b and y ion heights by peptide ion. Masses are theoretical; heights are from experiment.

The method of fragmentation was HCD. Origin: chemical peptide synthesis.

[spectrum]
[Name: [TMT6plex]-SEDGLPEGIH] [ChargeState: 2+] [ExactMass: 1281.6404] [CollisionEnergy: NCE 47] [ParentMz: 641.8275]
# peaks
156.077=100% (y1)
269.161=3% (y2)
317.202=9% (b1)
326.182=2% (y3)
446.245=8% (b2)
552.278=1% (y5)
561.272=44% (b3)
618.293=50% (b4)
731.377=27% (b5)
828.430=2% (b6)
957.473=3% (b7)
1014.494=2% (b8)

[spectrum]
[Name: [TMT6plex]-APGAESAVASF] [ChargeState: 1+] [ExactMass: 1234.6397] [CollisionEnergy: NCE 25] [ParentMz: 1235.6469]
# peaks
301.207=34% (b1)
398.260=3% (b2)
455.282=5% (b3)
526.319=11% (b4)
655.361=31% (b5)
742.393=18% (b6)
813.430=50% (b7)
912.499=95% (b8)
935.447=100% (y10)
983.536=74% (b9)
1070.568=37% (b10)

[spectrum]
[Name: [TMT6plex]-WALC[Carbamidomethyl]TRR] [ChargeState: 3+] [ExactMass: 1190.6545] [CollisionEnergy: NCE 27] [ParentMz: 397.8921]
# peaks
166.114=3% (y2^2)
175.119=44% (y1)
216.638=12% (y3^2)
296.653=9% (y4^2)
331.220=2% (y2)
353.195=6% (y5^2)
388.713=19% (y6^2)
416.250=19% (b1)
432.268=9% (y3)
487.287=100% (b2)
509.279=41% (b6^2)
592.298=5% (y4)
600.371=31% (b3)
705.382=2% (y5)
760.401=4% (b4)
776.420=2% (y6)

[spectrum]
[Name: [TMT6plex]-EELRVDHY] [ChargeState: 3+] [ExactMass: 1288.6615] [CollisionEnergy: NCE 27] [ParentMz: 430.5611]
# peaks
182.081=18% (y1)
319.140=3% (y2)
359.213=4% (b1)
379.224=3% (b4^2)
401.714=20% (y6^2)
486.272=100% (b6^2)
488.255=24% (b2)
533.235=2% (y4)
554.801=60% (b7^2)
601.339=1% (b3)
971.536=2% (b6)

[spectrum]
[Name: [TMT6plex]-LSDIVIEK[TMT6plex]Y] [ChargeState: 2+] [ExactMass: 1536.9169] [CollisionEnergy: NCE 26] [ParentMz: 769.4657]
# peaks
343.254=33% (b1)
430.286=13% (b2)
539.339=35% (y2)
545.313=100% (b3)
658.397=29% (b4)
668.382=23% (y3)
678.929=68% (b8^2)
757.466=37% (b5)
781.466=35% (y4)
870.550=22% (b6)
880.534=32% (y5)
993.618=71% (y6)
999.592=27% (b7)
1108.645=8% (y7)
1195.677=36% (y8)

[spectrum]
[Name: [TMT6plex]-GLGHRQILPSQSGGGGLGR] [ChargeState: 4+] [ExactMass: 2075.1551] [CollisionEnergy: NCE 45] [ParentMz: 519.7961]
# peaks
173.116=3% (y3^2)
175.119=37% (y1)
232.140=19% (y2)
250.824=1% (b5^3)
258.648=1% (y6^2)
287.192=8% (b1)
293.510=14% (b6^3)
297.682=4% (b4^2)
331.205=6% (b7^3)
345.224=9% (y3)
375.732=62% (b5^2)
400.276=8% (b2)
402.246=16% (y4)
439.762=93% (b6^2)
457.297=14% (b3)
459.267=27% (y5)
496.304=100% (b7^2)
516.289=37% (y6)
552.846=66% (b8^2)
573.310=57% (y7)
594.356=10% (b4)
601.372=7% (b9^2)
644.888=8% (b10^2)
660.342=60% (y8)
663.860=1% (y14^2)
708.917=3% (b11^2)
750.457=4% (b5)
788.401=4% (y9)
875.433=4% (y10)
878.516=2% (b6)
972.486=2% (y11)
991.600=5% (b7)

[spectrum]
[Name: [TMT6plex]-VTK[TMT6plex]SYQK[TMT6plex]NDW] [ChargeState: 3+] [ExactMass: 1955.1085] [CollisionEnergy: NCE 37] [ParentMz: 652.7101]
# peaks
205.097=8% (y1)
320.124=4% (y2)
329.239=100% (b1)
394.276=29% (b3^2)
430.286=38% (b2)
437.792=42% (b4^2)
519.323=42% (b5^2)
583.353=54% (b6^2)
763.922=25% (y8^2)
787.544=17% (b3)
791.425=63% (y4)
814.446=92% (y9^2)
874.576=12% (b4)
876.517=8% (b9^2)
919.484=33% (y5)
1037.640=17% (b5)
1082.547=29% (y6)
1165.698=21% (b6)
1169.579=46% (y7)
1627.884=17% (y9)

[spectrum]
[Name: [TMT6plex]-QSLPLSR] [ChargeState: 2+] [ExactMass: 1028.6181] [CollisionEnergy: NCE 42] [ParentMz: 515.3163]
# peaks
175.119=72% (y1)
262.151=9% (y2)
358.229=26% (b1)
445.261=71% (b2)
472.288=24% (y4)
558.345=100% (b3)
585.372=12% (y5)
655.398=11% (b4)
672.404=26% (y6)
768.482=18% (b5)